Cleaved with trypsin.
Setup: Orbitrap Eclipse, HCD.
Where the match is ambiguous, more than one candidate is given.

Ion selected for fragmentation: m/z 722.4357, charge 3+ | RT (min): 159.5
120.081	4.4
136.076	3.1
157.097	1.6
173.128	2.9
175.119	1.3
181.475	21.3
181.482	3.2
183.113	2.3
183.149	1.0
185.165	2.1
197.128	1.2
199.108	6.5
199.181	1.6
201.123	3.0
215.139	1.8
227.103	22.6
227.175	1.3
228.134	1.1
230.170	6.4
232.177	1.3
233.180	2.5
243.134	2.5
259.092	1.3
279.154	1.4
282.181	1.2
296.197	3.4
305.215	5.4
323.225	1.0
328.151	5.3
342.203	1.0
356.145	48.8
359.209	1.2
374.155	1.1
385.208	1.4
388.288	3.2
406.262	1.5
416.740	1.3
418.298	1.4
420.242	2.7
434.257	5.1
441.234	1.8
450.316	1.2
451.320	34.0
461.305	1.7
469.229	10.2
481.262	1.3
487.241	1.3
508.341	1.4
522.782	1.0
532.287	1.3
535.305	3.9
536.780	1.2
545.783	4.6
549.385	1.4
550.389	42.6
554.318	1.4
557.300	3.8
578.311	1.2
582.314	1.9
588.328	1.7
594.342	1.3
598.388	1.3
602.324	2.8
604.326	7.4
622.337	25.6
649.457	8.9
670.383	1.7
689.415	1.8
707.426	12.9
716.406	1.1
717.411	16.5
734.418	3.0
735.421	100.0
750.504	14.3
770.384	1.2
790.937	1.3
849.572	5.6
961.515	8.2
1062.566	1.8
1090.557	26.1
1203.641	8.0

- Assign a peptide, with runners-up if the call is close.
    [+304.2071]-ETSIPEELLVTVVK[+304.2071] (0.99)

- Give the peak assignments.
  735.421 -> b(4), 356.145 -> int PEE, 550.389 -> y(2), 451.320 -> y(1), 1090.557 -> b(7), 622.337 -> b(3), 227.103 -> int PE, 717.411 -> b(4)-H2O, 750.504 -> y(4), 707.426 -> y(10)-NH3++, 469.229 -> int IPEE, 649.457 -> y(3), 961.515 -> b(6), 1203.641 -> b(8), 604.326 -> b(3)-H2O, 199.108 -> int PE-CO, 849.572 -> y(5), 305.215 -> tag ion, 434.257 -> b(1), 535.305 -> b(2), 201.123 -> int SI, 173.128 -> int SI-CO, 243.134 -> int EL, 183.113 -> int SI-H2O, 582.314 -> int PEELL, 215.139 -> int EL-CO, 1062.566 -> a(7), 199.181 -> int LL-CO, 406.262 -> a(1), 594.342 -> a(3), 227.175 -> int LL, 259.092 -> int EE

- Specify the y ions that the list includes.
  y1, y2, y3, y4 and y5.